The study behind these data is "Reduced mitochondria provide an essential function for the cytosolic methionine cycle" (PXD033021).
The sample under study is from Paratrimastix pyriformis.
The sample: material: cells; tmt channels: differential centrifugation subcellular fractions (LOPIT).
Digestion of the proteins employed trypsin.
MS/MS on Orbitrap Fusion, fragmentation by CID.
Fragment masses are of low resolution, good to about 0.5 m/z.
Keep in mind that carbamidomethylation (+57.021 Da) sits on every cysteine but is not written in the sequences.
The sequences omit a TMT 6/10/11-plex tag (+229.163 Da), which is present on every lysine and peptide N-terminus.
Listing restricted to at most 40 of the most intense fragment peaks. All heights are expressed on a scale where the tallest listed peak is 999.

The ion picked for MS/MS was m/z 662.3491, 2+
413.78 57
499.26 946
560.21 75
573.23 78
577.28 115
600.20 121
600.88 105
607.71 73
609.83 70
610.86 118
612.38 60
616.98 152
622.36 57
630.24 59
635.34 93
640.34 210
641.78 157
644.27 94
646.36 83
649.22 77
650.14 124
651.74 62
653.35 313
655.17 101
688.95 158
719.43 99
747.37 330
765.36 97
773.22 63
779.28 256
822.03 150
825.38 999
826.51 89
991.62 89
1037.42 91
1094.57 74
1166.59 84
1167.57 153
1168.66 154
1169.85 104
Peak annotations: b3 499.26, y5-17 560.21, y5 577.28, b4 600.20, precursor-18(2+) 653.35, b5 747.37, y7 825.38, y7 iso1 826.51, b7 991.62, y9 1037.42
Leading candidate: GPDTFPFTGR, probability 99%
Modifications: only the fixed ones; Molecular formula: C58[13C]4H91N14[15N]O17; Calculated mass: 1322.6822 Da; Intensity explained: 50%; Backbone bonds with an ion: 5 of 9; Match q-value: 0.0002; Residues whose order the peaks leave open: P2-D3, P6-F7, T8-R10